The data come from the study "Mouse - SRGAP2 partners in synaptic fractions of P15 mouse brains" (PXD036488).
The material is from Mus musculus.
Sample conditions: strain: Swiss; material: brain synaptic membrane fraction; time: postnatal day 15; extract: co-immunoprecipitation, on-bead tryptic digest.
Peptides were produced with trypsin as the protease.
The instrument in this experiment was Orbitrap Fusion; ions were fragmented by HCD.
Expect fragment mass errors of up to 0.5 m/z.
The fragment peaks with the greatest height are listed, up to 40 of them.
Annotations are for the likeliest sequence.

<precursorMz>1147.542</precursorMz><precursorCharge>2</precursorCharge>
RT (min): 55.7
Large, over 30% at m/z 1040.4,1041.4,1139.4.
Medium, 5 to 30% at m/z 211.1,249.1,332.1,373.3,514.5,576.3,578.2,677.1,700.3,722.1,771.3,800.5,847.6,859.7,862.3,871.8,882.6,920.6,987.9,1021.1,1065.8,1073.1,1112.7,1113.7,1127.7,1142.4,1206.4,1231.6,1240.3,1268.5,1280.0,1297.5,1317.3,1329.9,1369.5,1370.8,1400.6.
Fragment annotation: 1040.4 -> y10, 1041.4 -> y10 M+1, 1139.4 -> y11, 700.3 -> y6, 373.3 -> y3, 1369.5 -> y13, 332.1 -> b3-18, 1268.5 -> y12, 771.3 -> y7, 249.1 -> b2
Suggested sequence: TFTVTEM[Oxidation]VTEVPGDAPTEPEK
Estimated confidence: good, 90%
Molecular formula: C99H156N22O38S | Backbone bonds with an ion: 8 of 20 | Organism: Streptococcus sp. | Residues the ladder does not order: T1-F2, T3-V8, P12-D14, P16-E18, P19-K21